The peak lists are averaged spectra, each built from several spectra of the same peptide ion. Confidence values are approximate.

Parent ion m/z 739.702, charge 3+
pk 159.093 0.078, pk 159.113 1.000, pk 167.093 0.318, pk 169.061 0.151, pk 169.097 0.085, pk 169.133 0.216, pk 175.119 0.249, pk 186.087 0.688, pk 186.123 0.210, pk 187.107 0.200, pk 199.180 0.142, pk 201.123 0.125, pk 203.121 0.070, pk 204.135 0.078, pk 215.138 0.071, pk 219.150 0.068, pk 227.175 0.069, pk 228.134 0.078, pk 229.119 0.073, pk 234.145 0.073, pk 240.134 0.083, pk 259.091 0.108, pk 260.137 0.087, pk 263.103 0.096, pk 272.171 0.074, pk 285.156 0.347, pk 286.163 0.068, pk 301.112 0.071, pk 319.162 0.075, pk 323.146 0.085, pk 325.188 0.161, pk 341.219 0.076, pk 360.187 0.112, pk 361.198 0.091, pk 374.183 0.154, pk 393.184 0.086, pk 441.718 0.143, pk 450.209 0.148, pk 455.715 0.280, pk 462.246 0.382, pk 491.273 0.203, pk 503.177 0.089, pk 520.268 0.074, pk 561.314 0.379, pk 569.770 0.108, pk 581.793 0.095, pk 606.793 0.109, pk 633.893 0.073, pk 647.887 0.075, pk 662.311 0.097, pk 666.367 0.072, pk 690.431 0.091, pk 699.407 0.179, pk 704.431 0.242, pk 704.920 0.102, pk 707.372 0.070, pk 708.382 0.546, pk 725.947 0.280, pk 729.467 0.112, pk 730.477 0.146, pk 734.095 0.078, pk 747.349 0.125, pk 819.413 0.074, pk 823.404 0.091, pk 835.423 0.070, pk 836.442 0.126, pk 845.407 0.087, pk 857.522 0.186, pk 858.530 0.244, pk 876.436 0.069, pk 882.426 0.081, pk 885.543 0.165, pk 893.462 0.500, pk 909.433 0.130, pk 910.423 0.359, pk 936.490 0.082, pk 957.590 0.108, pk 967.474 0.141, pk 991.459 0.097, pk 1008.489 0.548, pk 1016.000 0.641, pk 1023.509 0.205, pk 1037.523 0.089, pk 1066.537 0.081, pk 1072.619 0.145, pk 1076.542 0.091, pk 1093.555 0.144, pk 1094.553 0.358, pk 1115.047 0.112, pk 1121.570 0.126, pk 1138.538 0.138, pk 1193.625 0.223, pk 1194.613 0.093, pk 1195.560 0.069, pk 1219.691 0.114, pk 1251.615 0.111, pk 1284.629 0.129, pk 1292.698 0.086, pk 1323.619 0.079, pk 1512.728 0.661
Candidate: SVPVQH(+57.02)PMYIDGQFVTWR
Confidence: favoured
Could also be: SVPVQHPM(+57.02)YIDGQFVTWR, outside chance
The site of the modification is ambiguous.
Protein match: Lactaldehyde dehydrogenase (aldA, P25553); Residues: 2-19
Labelled peaks (best match): 159.09 -> immonium W; 159.11 -> a2; 169.10 -> b2-H2O; 175.12 -> y1; 187.11 -> b2; 301.11 -> internal DGQ; 325.19 -> internal PVQ; 361.20 -> y2; 462.25 -> y3; 561.31 -> y4; 708.38 -> y5; 819.41 -> y6-NH3; 836.44 -> y6; 876.44 -> y7-NH3; 893.46 -> y7; 967.47 -> y15(2+); 991.46 -> y8-NH3; 1008.49 -> y8; 1016.00 -> y16(2+); 1121.57 -> y9; 1284.63 -> y10; 1512.73 -> y12

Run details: The specimen is from Escherichia coli. Fragmentation mode: HCD.